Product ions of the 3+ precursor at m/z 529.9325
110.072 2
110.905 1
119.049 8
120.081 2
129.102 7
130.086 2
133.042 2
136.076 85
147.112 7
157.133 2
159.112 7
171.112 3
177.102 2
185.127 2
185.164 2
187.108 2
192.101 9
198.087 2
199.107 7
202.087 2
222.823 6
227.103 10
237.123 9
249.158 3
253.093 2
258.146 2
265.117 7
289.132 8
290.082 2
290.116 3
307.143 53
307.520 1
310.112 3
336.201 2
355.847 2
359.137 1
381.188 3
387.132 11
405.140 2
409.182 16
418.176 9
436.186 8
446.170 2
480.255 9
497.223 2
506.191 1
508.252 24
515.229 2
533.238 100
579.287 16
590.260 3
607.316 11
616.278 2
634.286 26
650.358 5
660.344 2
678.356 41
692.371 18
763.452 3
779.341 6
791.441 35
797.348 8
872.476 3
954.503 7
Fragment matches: {"147.112": "y1 +K", "307.143": "y2 +C[+57.0215]", "436.186": "y3 +E", "533.238": "y4 +P", "634.286": "y5 +T", "797.348": "y6 +Y", "409.182": "b4", "508.252": "b5 +V", "607.316": "b6 +V", "678.356": "b7 +A", "791.441": "b8 +L", "954.503": "b9 +Y", "130.086": "y1-NH3", "289.132": "y2-H2O", "290.116": "y2-NH3", "418.176": "y3-H2O", "515.229": "y4-H2O", "616.278": "y5-H2O", "779.341": "y6-H2O", "660.344": "b7-H2O", "129.102": "a2", "381.188": "a4", "480.255": "a5", "650.358": "a7", "157.133": "internal AL-CO", "171.112": "internal VA", "185.127": "internal AL", "199.107": "internal TP", "227.103": "internal PE", "237.123": "internal YT-CO", "253.093": "internal DH", "265.117": "internal YT", "290.082": "internal EC[+57.0215]", "310.112": "internal GDH", "336.201": "internal HVV", "387.132": "internal PEC[+57.0215]", "110.072": "immonium H", "133.042": "immonium C(cam)", "136.076": "immonium Y"}
Likeliest peptide: VGDHVVALYTPEC[+57.0215]K, probability 99%
Modifications: carbamidomethylation on C13 | Formula: C70H110N18O22S | Monoisotopic mass: 1586.7763 Da | Mass error: -0.4 ppm | Explained intensity: 84% | Backbone bonds with an ion: 10 of 13 | Protein: S-(hydroxymethyl)glutathione dehydrogenase (BJF96_g2652, A0A2J8FS23) | Organism: Verticillium dahliae | Order not shown by the fragments: V1-H4

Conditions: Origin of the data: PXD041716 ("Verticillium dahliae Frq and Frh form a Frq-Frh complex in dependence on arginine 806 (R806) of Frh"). The sample was sourced from Verticillium dahliae JR2. Sample conditions: strain: JR2; material: mycelium; medium: simulated xylem medium; time: 2 days; extract: GFP pull-down eluate. Protease used: trypsin. MS/MS acquired on Q Exactive HF. Peaks come from MaxQuant's processed lists, in which most multiply charged fragments are given as 1+.